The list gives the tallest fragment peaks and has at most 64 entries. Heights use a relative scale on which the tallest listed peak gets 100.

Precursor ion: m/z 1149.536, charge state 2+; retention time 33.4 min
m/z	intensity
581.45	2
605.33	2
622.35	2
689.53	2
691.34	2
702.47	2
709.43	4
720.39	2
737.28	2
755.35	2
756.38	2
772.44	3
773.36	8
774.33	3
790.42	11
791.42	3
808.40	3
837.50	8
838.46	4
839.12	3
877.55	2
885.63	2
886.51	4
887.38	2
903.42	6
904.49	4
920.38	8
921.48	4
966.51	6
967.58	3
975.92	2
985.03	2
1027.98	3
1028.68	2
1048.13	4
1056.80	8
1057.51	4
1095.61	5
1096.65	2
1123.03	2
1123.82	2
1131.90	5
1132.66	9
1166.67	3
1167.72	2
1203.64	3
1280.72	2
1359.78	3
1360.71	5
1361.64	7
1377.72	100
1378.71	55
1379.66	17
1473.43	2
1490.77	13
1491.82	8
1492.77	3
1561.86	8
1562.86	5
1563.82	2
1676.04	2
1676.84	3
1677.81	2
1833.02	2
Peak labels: y6 837.50; y7 +E 966.51; y8 +E 1095.61; y9 +A 1166.67; y10 +N 1280.72; y11 +P 1377.72; y11++ 689.53; y12 +L 1490.77; y17++ 1027.98; y18++ +G 1056.80; b8 808.40; b9 +L 921.48; b11 +PN 1132.66; b12 +A 1203.64; y11-H2O 1359.78; y11-NH3 1360.71; b6-H2O 605.33; b7-NH3 720.39; b8-H2O 790.42; b9-H2O 903.42; y7 isotope 967.58; y8 isotope 1096.65; y9 isotope 1167.72; y11 isotope 1378.71; y12 isotope 1491.82
Potential peptides:
- SVGSEYNALPNAEEKQNYER | very strong, 99%
Modifications: none
Molecular formula: C97H148N28O37
Calculated monoisotopic mass: 2297.0560 Da
Explained intensity: 66%
Cleavages seen: 9 of 19
Order not shown by the fragments: S1-V2, S4-A8, K15-R20

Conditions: Conditions of this sample: run type: fraction series; organism: Methanosaeta and Candidatus Velamenicoccus archaeovorus (enrichment culture); material: cells; medium: methanogenic medium with limonene as carbon source; fraction: gel slice 10. The proteins underwent trypsin digestion. Precursors were fragmented using CID; instrument: LTQ Orbitrap Velos. Fragment m/z values are accurate only to about 0.5.